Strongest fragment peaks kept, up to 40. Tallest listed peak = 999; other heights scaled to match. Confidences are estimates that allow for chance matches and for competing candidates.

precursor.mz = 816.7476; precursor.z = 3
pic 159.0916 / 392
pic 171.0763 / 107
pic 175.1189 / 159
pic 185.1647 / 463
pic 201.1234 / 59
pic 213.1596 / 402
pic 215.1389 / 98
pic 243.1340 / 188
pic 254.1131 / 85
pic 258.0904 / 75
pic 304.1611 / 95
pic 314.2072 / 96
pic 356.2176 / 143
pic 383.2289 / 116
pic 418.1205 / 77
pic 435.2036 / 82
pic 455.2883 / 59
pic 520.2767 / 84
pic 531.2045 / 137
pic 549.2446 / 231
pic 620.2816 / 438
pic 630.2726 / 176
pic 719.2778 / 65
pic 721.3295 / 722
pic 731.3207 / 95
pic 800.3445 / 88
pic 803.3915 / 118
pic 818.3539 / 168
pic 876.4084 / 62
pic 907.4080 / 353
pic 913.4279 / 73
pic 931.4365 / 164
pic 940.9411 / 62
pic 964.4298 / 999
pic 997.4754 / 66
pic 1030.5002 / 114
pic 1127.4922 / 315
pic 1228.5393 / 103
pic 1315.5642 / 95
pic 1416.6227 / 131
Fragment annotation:
520.2767 y(4)
803.3915 y(7)
876.4084 y(16)++
940.9411 y(17)++
997.4754 y(18)++
243.1340 b(2)
356.2176 b(3)
455.2883 b(4)
215.1389 a(2)
Likeliest peptide: ELLVLELSDNPGVHEPGEPEFK [0.90]
Modifications: none; Elemental formula: C110H170N26O37; Calculated monoisotopic mass: 2447.2220 Da; Explained intensity: 12%; Bonds covered: 7 of 21; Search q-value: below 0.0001; Protein's organism: Bos taurus; Neutral mass: 2447.221 Da
Likely interfering peptide: LVTSPC[+57.0215]C[+57.0215]IVTSTYGWTANMER/3 at m/z 816.04, with y(1) 175.1189, b(2) 213.1596, y(2) 304.1611, b(3) 314.2072, y(3) 435.2036, y(4) 549.2446, y(5) 620.2816, y(6) 721.3295, b(7) 818.3539, y(7) 907.4080, b(8) 931.4365, y(8) 964.4298, b(9) 1030.5002, y(9) 1127.4922, y(10) 1228.5393, y(11) 1315.5642, y(12) 1416.6227

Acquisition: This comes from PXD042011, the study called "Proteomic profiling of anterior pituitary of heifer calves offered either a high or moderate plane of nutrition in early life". The analysed material came from Bos taurus. Recorded for this sample: material: anterior pituitary; time: 21 weeks of age. Digestion was done with trypsin. Setup: Q Exactive HF, HCD.